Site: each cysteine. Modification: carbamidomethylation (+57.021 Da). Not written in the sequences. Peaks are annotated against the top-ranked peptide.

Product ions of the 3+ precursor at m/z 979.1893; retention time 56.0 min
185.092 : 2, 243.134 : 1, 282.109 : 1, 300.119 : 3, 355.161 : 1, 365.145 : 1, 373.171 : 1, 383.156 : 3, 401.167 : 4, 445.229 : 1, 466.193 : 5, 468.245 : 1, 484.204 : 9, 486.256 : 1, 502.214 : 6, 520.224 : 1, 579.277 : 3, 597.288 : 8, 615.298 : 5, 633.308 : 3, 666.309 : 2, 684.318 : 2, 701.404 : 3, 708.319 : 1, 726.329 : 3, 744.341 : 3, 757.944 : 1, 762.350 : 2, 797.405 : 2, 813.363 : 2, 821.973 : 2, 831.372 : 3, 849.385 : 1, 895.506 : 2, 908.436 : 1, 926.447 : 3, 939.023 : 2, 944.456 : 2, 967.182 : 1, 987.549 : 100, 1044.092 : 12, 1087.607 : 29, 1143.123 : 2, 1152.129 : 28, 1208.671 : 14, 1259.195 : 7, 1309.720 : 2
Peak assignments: 701.404 is y11^2; 757.944 is y12^2; 821.973 is y13^2; 895.506 is y14^2; 939.023 is y15^2; 987.549 is y16^2; 1044.092 is y17^2; 1087.607 is y18^2; 1152.129 is y19^2; 1208.671 is y20^2; 1259.195 is y21^2; 1309.720 is y22^2; 520.224 is b5; 633.308 is b6; 762.350 is b7; 849.385 is b8; 1143.123 is y19-H2O^2; 300.119 is b3-H2O; 401.167 is b4-H2O; 502.214 is b5-H2O; 615.298 is b6-H2O; 744.341 is b7-H2O; 831.372 is b8-H2O; 944.456 is b9-H2O; 185.092 is internal-PS; 243.134 is internal-LE; 445.229 is internal-TTLE
Putative peptide: ESTTTLESLPSFQLPVLQTLYQQRR (secure, 99%)
Modifications: none; Molecular formula: C130H211N35O42; Neutral mass: 2934.546 Da; Stretches of unproven order: E1-T3, P15-R25

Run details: Experimental condition: run type: standard. The data were collected using HCD fragmentation. Sample: chemically synthesised peptides.